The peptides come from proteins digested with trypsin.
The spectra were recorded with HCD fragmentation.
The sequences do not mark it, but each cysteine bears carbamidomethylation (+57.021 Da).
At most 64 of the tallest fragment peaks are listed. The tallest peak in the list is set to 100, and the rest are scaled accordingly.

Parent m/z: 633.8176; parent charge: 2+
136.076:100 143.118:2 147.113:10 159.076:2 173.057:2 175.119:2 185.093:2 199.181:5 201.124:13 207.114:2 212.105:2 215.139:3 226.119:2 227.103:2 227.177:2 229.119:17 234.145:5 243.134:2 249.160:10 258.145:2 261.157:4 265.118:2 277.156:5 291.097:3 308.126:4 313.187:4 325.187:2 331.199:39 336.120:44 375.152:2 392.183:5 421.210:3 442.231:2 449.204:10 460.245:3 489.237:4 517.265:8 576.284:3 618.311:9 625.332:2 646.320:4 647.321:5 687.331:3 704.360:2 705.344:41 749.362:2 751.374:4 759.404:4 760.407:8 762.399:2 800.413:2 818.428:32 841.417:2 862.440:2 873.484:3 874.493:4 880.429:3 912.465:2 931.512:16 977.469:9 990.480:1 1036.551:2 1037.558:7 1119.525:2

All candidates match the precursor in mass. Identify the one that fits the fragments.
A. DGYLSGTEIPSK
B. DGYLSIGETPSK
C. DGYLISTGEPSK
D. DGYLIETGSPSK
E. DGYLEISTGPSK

Best fit: C
Matched fragment ions of the b and y series: 8 for A, 9 for B, 12 for C, 9 for D and 8 for E.

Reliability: 0.99
Fragment matches:
| m/z | ion |
|---|---|
| 136.076 | imm. Y |
| 147.113 | y1 |
| 159.076 | int. TG |
| 173.057 | b2 |
| 185.093 | int. PS |
| 199.181 | int. LI-CO |
| 201.124 | int. IS |
| 227.103 | int. EP |
| 227.177 | int. LI |
| 234.145 | y2 |
| 249.160 | int. YL-CO |
| 277.156 | int. YL |
| 308.126 | a3 |
| 313.187 | y3-H2O |
| 331.199 | y3 |
| 336.120 | b3 |
| 375.152 | int. STGE |
| 421.210 | a4 |
| 442.231 | y4-H2O |
| 449.204 | b4 |
| 460.245 | y4 |
| 517.265 | y5 |
| 618.311 | y6 |
| 687.331 | y7-H2O |
| 705.344 | y7 |
| 800.413 | y8-H2O |
| 818.428 | y8 |
| 931.512 | y9 |